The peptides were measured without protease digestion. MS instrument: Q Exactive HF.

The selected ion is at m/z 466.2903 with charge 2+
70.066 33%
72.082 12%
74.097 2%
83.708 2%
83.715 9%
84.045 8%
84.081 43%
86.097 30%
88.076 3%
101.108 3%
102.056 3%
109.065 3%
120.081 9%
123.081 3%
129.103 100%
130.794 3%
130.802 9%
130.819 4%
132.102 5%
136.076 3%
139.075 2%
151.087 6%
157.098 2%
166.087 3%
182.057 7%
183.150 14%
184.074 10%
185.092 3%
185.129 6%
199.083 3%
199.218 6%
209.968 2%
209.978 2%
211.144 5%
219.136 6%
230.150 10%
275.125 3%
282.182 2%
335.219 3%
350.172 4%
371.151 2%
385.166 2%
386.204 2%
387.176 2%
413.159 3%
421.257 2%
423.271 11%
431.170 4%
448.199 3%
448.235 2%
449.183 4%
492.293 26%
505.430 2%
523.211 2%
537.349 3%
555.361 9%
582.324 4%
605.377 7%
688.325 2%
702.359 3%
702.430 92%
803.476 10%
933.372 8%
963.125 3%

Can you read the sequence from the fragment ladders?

For the precursor at m/z 466.2903 in charge state 2+, the neutral mass is 930.566 Da.

y ladder as read from the C-terminus, with water plus a proton (19.018) as the base:
y1 166.087: +147.069 = F
y3 421.257: +255.170 = a gap, perhaps R + V
y4 492.293: +71.036 = A
y5 605.377: +113.084 = L/I
y6 702.430: +97.053 = P
y7 803.476: +101.046 = T
From the last y ion up to MH+: 128.10 = K

That gives KTPLA[255.170 Da]F; these steps do not settle the rest. I and L are not distinguished.

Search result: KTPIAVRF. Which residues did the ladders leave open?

VR weighs 255.170, for the gap of 255.170.
Calculated mass 930.565 Da; observed 930.566 Da.

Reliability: 99%
Peak identities: imm. P at 70.066 | imm. V at 72.082 | imm. K-NH3 at 84.081 | imm. L/I at 86.097 | a(1) at 101.108 | imm. F at 120.081 | y(1) at 166.087 | b(2) at 230.150 | PIA internal at 282.182 | y(3) at 421.257 | y(4) at 492.293 | PIAVR internal at 537.349 | y(5) at 605.377 | y(6) at 702.430 | y(7) at 803.476